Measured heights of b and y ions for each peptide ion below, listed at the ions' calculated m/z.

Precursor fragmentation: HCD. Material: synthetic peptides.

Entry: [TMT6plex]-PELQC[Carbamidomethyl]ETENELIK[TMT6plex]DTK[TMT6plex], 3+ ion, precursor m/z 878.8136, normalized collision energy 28
BEGIN PEAKS
376.2757;21 y1
456.2656;31 b2
475.3078;22 y4^2+
477.3234;100 y2
531.8498;19 y5^2+
569.3496;20 b3
588.3918;45 y6^2+
592.3503;27 y3
652.9131;11 y7^2+
697.4082;20 b4
709.9346;28 y8^2+
774.4559;6 y9^2+
824.9797;27 y10^2+
857.4388;11 b5
949.6083;19 y4
969.5164;19 y12^2+
986.4814;13 b6
1022.0453;25 b13^2+
1033.5457;15 y13^2+
1062.6923;9 y5
1079.5587;72 b14^2+
1087.5292;4 b7
1090.0876;18 y14^2+
1216.5718;9 b8
1459.6572;5 b10
END PEAKS

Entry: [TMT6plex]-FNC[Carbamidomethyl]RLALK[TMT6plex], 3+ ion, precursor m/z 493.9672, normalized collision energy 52
BEGIN PEAKS
376.2757;100 y1
377.2386;79 b1
404.2103;17 b4^2+
489.3598;43 y2
491.2816;70 b2
495.3100;2 y6^2+
560.3969;38 y3
651.3122;24 b3
673.4810;11 y4
807.4133;4 b4
920.4974;3 b5
END PEAKS

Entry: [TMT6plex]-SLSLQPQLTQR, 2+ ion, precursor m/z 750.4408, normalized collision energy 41
BEGIN PEAKS
175.1190;50 y1
303.1775;12 y2
317.2022;60 b1
404.2252;12 y3
430.2863;35 b2
517.3184;100 b3
630.4024;55 b4
645.3679;3 y5
742.4206;40 y6
758.4610;84 b5
855.5137;2 b6
870.4792;8 y7
983.5723;16 b7
1070.5953;16 y9
1183.6793;9 y10
END PEAKS

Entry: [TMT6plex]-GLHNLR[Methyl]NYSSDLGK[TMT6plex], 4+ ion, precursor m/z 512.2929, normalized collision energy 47
BEGIN PEAKS
269.1710;13 b3^2+
287.1917;18 b1
312.1977;3 b6^3+
326.1924;18 b4^2+
350.2120;5 b7^3+
376.2757;21 y1
382.7345;2 b5^2+
400.2757;38 b2
433.2972;100 y2
467.7928;4 b6^2+
524.8143;13 b7^2+
537.3347;11 b3
546.3813;11 y3
606.3459;4 b8^2+
649.8620;2 b9^2+
651.3776;6 b4
661.4082;3 y4
750.8915;7 b11^2+
764.4617;3 b5
END PEAKS

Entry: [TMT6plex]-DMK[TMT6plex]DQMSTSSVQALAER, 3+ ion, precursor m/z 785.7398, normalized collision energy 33
BEGIN PEAKS
175.1190;30 y1
345.1971;15 b1
375.1987;5 y3
474.7649;100 b4^2+
538.7942;25 b5^2+
559.3198;10 y5
604.3144;25 b6^2+
647.8304;15 b7^2+
687.3784;10 y6
698.3542;10 b8^2+
741.8703;10 b9^2+
834.9205;15 b11^2+
873.4789;10 y8
898.9498;20 b12^2+
934.4683;20 b13^2+
960.5109;15 y9
991.0104;5 b14^2+
1006.0111;15 y16^2+
1061.5586;10 y10
1091.0502;15 b16^2+
1148.5906;20 y11
1279.6311;5 y12
1407.6897;20 y13
END PEAKS

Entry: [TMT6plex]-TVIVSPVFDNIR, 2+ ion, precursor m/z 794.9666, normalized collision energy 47
BEGIN PEAKS
175.1190;68 y1
288.2030;14 y2
331.2179;100 b1
402.2459;68 y3
430.2863;83 b2
517.2729;5 y4
543.3704;52 b3
642.4388;20 b4
664.3413;3 y5
729.4708;16 b5
860.4625;6 y7
925.5920;2 b7
947.4945;4 y8
1046.5629;3 y9
1159.6470;2 y10
1258.7155;2 y11
END PEAKS

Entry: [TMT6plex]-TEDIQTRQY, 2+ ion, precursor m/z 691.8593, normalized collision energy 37
BEGIN PEAKS
182.0812;6 y1
310.1397;6 y2
331.2179;9 b1
460.2605;11 b2
466.2408;7 y3
537.2931;20 b7^2+
567.2885;7 y4
575.2874;100 b3
601.3223;13 b8^2+
688.3715;37 b4
695.3471;6 y5
808.4312;76 y6
816.4301;33 b5
917.4777;9 b6
923.4581;15 y7
1052.5007;11 y8
END PEAKS

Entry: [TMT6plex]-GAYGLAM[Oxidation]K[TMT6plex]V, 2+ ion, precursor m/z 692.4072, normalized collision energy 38
BEGIN PEAKS
287.1917;50 b1
358.2288;100 b2
475.3441;47 y2
521.2921;54 b3
578.3136;61 b4
622.3796;10 y3
633.8677;9 b8^2+
691.3976;67 b5
693.4167;87 y4
762.4348;55 b6
806.5007;3 y5
863.5222;13 y6
909.4702;4 b7
1026.5856;3 y7
END PEAKS

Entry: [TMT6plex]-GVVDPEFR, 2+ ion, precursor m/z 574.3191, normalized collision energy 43
BEGIN PEAKS
175.1190;68 y1
287.1917;53 b1
322.1874;96 y2
386.2601;60 b2
451.2299;3 y3
485.3285;25 b3
548.2827;100 y4
600.3555;84 b4
697.4082;2 b5
826.4508;3 b6
END PEAKS

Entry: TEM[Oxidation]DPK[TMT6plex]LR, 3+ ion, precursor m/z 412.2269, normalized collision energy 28
BEGIN PEAKS
175.1190;13 y1
231.0975;9 b2
288.2030;2 y2
371.7605;100 y4^2+
429.2740;14 y5^2+
502.7917;30 y6^2+
567.3129;14 y7^2+
END PEAKS